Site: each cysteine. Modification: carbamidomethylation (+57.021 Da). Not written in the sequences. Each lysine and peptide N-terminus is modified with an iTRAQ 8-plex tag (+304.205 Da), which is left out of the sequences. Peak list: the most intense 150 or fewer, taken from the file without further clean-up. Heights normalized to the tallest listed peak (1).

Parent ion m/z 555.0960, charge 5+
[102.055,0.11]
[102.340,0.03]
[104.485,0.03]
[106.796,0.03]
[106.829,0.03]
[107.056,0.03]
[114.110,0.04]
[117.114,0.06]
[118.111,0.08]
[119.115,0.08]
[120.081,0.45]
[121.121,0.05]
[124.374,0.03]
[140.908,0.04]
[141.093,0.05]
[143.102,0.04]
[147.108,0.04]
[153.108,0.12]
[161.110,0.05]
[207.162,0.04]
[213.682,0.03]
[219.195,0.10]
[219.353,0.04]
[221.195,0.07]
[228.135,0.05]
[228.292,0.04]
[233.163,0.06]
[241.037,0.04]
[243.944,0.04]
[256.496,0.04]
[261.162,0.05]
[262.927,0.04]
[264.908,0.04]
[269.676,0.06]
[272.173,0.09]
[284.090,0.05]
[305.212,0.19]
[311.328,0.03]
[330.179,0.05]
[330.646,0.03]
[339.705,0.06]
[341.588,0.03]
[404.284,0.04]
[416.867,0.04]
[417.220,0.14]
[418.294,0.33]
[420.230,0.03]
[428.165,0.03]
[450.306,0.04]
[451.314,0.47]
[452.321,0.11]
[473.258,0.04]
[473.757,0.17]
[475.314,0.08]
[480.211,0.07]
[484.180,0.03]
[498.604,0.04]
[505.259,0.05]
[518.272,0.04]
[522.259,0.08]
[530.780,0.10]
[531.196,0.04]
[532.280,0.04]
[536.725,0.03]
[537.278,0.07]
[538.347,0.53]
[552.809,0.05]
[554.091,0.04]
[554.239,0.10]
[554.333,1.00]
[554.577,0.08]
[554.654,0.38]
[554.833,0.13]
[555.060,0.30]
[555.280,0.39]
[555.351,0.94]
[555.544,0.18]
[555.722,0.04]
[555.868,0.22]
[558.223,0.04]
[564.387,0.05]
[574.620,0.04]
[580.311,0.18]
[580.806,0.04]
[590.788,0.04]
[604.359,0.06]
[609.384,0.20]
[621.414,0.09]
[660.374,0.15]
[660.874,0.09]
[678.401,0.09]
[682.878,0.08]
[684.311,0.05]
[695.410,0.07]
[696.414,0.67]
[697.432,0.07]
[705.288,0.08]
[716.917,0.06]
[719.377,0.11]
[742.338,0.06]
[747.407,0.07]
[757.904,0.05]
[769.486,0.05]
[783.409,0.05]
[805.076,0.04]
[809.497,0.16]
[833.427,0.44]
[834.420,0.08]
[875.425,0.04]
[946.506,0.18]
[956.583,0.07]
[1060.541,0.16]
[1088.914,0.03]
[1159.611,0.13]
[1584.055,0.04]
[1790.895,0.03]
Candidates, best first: {"LGEDNINVVEGNEQFISASK": 0.99}
Modifications: only the fixed ones; Elemental formula: C106[13C]14H195N31[15N]2O41; Theoretical neutral mass: 2770.4599 Da; Mass error: -5.9 ppm; Matched intensity: 34%; Taxon: Bos taurus; Measured neutral mass: 2770.444 Da
Assigned peaks:
- 451.314: y1
- 538.347: y2
- 269.676: y2++
- 609.384: y3
- 696.414: y4
- 809.497: y5
- 418.294: b1
- 475.314: b2
- 604.359: b3
- 719.377: b4
- 833.427: b5
- 946.506: b6
- 1060.541: b7
- 1159.611: b8
- 261.162: y2-NH3++
- 678.401: y4-H2O
- 339.705: y4-H2O++
- 102.055: immonium E
- 305.212: whole tag
- 114.110: reporter ion
- 117.114: reporter ion
- 118.111: reporter ion
- 119.115: reporter ion
- 121.121: reporter ion
- 452.321: y1 iso1

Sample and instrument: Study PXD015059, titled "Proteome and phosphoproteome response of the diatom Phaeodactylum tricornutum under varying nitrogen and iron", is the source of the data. Source species: Phaeodactylum tricornutum. Recorded for this sample: material: cells. The digesting enzyme was trypsin. Acquisition instrument: LTQ Orbitrap Velos.